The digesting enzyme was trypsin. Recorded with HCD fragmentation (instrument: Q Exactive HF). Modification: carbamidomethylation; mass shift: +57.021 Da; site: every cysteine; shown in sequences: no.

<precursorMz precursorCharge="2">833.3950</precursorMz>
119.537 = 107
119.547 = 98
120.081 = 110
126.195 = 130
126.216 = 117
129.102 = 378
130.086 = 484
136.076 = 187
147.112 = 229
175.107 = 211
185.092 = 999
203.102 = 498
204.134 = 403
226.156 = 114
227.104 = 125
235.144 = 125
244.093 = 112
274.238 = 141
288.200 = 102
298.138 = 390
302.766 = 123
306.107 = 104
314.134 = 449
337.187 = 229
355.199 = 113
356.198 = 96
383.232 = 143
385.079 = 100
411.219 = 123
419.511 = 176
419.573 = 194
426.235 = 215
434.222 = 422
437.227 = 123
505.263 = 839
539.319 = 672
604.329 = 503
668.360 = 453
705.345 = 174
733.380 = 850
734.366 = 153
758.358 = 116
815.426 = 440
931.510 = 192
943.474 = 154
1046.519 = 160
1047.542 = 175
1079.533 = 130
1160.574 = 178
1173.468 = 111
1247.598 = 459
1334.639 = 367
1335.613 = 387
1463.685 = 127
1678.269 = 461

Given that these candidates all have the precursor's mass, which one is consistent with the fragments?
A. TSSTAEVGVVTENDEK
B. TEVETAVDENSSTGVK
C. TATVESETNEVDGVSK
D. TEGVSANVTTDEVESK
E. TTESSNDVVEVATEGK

Which one? E, TTESSNDVVEVATEGK. Matches among the b and y ions: 1 for A, 1 for B, 4 for C, 2 for D and 13 for E.

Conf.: high
Fragment assignments: {"147.112": "y(1) +K", "204.134": "y(2) +G", "434.222": "y(4) +TE", "505.263": "y(5) +A", "604.329": "y(6) +V", "733.380": "y(7) +E", "931.510": "y(9) +VV", "1046.519": "y(10) +D", "1160.574": "y(11) +N", "1247.598": "y(12) +S", "1334.639": "y(13) +S", "1463.685": "y(14) +E", "203.102": "b(2) +TT", "129.102": "y(1)-H2O", "130.086": "y(1)-NH3", "815.426": "y(8)-NH3", "185.092": "b(2)-H2O", "314.134": "b(3)-H2O", "175.107": "a(2)"}